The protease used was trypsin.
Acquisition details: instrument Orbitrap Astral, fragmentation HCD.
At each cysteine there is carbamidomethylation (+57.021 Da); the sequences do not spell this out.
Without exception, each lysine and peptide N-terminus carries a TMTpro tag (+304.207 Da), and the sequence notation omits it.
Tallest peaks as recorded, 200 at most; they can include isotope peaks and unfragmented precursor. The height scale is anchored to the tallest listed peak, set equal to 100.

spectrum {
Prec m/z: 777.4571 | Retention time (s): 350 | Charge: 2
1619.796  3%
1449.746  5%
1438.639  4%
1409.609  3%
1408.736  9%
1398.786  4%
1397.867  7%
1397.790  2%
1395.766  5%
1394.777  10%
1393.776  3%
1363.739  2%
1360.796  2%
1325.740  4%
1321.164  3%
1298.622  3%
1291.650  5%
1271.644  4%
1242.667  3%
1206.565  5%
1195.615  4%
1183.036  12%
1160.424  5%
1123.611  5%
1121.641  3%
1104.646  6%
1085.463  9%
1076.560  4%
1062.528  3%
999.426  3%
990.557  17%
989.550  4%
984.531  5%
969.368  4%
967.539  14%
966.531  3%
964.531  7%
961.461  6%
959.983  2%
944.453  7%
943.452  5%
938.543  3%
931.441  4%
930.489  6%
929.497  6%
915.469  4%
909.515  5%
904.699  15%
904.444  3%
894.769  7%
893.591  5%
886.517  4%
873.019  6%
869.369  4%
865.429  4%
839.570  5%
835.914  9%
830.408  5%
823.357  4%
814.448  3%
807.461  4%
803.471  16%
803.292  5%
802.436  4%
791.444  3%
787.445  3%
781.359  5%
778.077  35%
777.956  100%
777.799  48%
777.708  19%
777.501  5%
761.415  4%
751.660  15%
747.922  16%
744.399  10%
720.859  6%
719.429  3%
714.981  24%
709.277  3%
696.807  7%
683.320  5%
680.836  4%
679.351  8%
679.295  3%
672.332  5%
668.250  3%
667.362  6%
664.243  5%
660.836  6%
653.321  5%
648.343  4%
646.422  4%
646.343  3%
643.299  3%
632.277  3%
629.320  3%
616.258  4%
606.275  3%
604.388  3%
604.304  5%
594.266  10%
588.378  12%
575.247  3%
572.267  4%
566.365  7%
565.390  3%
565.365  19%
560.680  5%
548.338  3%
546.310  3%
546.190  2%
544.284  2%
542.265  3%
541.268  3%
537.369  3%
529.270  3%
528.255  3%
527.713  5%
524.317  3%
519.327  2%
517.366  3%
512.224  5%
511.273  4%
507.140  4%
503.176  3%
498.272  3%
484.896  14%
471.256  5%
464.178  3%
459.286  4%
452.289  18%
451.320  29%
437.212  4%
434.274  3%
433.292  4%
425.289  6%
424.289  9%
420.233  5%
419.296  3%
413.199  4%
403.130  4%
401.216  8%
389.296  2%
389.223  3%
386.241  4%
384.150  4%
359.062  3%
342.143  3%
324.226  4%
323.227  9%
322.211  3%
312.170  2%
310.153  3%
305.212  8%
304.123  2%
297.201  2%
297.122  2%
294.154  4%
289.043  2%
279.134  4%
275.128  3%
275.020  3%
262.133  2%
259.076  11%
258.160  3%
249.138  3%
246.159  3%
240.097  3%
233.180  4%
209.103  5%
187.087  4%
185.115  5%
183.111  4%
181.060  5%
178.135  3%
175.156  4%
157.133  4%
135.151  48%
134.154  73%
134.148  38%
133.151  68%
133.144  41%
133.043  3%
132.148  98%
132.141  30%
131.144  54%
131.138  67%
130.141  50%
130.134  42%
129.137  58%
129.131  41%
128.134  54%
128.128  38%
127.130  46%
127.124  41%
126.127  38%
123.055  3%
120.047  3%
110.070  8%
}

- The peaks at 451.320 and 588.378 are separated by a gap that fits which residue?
  For a gap of 137.058, the match is histidine (H), with residue mass 137.059.

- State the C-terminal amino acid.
  Lysine [K].

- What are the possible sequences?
  FIWTNHK
Estimated probability: 0.90
Lower-ranked matches: none

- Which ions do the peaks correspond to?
    110.070 imm H
  126.127 reporter ion
  127.124 reporter ion
  127.130 reporter ion
  128.128 reporter ion
  128.134 reporter ion
  129.131 reporter ion
  129.137 reporter ion
  130.134 reporter ion
  130.141 reporter ion
  131.138 reporter ion
  131.144 reporter ion
  132.141 reporter ion
  132.148 reporter ion
  133.144 reporter ion
  133.151 reporter ion
  134.148 reporter ion
  134.154 reporter ion
  135.151 reporter ion
  305.212 tag ion
  424.289 a1
  451.320 y1
  452.289 b1
  537.369 a2
  565.365 b2
  566.365 b2+i
  588.378 y2
  803.471 y4
  938.543 a5
  966.531 b5
  989.550 y5

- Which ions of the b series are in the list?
  b1, b2 and b5.

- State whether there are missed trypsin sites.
  Missed sites: 0.

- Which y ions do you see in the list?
  y1, y2, y4 and y5.